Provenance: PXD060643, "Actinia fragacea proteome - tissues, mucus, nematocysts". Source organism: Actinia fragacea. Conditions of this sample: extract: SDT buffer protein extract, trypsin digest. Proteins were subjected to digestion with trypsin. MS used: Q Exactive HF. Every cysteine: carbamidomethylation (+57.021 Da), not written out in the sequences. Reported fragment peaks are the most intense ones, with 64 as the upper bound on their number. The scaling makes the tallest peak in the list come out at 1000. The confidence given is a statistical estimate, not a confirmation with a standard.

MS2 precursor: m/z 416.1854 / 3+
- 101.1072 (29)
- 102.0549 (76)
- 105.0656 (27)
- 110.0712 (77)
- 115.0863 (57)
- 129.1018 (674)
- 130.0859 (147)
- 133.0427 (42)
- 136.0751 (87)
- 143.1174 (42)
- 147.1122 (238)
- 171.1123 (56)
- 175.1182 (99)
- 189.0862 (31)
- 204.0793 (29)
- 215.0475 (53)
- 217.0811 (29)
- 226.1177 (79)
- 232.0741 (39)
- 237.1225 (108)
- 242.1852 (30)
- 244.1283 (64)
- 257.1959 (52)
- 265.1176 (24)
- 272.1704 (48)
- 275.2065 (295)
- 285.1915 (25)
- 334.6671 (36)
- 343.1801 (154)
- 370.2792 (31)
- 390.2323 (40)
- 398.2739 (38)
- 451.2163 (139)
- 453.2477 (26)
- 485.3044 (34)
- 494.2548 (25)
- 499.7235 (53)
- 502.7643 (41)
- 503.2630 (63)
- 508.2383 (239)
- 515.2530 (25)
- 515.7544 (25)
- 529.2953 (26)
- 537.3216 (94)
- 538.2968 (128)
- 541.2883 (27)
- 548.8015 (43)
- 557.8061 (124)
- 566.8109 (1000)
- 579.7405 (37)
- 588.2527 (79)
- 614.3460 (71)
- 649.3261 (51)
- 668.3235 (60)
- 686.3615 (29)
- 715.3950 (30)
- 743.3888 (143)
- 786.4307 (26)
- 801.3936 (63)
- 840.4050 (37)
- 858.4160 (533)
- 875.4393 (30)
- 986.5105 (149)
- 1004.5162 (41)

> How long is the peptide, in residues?
Length: 10 residues.

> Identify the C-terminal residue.
R = arginine.

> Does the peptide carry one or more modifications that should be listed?
Modifications to report: none.

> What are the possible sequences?
ACNSEPCRPR
Posterior probability: 99%

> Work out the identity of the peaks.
{"175.1182": "y1+", "272.1704": "y2+", "343.1801": "y5++", "451.2163": "y7++", "508.2383": "y8++", "588.2527": "y9++", "232.0741": "b2+", "668.3235": "y5-NH3+", "334.6671": "y5-NH3++", "499.7235": "y8-NH3++", "579.7405": "y9-NH3++", "204.0793": "a2+", "102.0549": "Imm-E", "133.0427": "Imm-C(cam)"}

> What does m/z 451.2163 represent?
Identity of m/z 451.2163: y7++ - the last 7 residues (SEPCRPR), charge 2+.